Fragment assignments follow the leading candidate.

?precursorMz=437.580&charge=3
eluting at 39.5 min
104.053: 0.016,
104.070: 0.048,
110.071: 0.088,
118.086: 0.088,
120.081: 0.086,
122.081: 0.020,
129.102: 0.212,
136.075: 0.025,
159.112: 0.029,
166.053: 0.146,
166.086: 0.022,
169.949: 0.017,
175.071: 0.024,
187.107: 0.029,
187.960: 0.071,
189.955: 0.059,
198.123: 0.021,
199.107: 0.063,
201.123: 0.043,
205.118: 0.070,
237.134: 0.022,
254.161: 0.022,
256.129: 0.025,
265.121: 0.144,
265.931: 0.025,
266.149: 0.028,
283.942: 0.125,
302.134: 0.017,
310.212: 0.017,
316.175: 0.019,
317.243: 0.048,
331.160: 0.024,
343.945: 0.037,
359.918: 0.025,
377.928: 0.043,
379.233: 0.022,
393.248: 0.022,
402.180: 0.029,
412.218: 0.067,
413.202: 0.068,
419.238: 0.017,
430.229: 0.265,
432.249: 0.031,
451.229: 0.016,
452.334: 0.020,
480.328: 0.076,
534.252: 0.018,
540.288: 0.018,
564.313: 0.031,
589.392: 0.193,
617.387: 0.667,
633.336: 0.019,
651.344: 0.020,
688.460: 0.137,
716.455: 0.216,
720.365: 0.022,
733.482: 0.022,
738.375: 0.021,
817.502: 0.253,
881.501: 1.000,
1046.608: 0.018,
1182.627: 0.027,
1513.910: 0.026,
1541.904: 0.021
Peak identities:
- 104.053: imm(M)
- 110.071: imm(H)
- 166.053: y1
- 198.123: b2-H2O
- 199.107: b2-NH3
- 201.123: y2-CH4SO
- 265.121: y2
- 302.134: internal SVD
- 402.180: y3
- 412.218: b4-H2O
- 413.202: b4-NH3
- 430.229: b4
- 480.328: internal PRLI
- 617.387: internal PRLIH
- 716.455: internal PRLIHV
- 817.502: y7-CH4SO
- 881.501: y7
- 1046.608: b9
- 1182.627: y10
Best match: KSVDPRLIHVM(+15.99), 99%
Modifications: oxidation on M11
Chemical formula: C57H99N17O16S
Matched intensity: 62%
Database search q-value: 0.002
Protein match: Lysine-specific demethylase 3B (KDM3B, Q7LBC6)
Location: 240-250
Precursor neutral mass: 1309.718 Da

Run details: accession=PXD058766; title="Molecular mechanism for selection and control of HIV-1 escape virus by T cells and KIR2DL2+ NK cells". The study covers Homo sapiens and Human immunodeficiency virus 1. Recorded for this sample: strain: CD4.221-C*12:02; material: B lymphoblastoid cells; treatment: HIV-1 NL4-3 infection; genotype: virus wild type; time: 3 days post infection; extract: HLA class I peptides (W6/32 immunoprecipitation); fraction: odd fraction pool. The workflow contained no protease digestion step. Acquisition was done on Q Exactive HF.